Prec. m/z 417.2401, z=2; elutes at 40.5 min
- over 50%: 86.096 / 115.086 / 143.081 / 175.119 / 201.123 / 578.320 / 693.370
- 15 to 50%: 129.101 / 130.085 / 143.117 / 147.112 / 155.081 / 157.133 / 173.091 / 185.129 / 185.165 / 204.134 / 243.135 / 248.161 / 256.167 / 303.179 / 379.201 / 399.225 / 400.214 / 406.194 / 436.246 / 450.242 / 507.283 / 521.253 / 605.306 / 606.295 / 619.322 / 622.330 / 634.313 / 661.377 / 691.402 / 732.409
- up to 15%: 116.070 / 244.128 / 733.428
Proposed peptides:
  AALAASTTK (secure)
Chemical formula: C35H64N10O13
Precursor error: +0.3 ppm
Backbone bonds with an ion: 6 of 8
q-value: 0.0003
Neutral mass: 832.466 Da
Residues the ladder does not order: S6-T7
Fragment annotation: 86.096 [immonium L/I], 115.086 [a2], 129.101 [y1-H2O], 130.085 [y1-NH3], 143.081 [b2], 147.112 [y1], 248.161 [y2], 256.167 [b3], 436.246 [y4], 507.283 [y5], 578.320 [y6], 691.402 [y7]

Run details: Sample details: organism: Saccharomyces cerevisiae. Protease: trypsin. Fragmentation technique: HCD.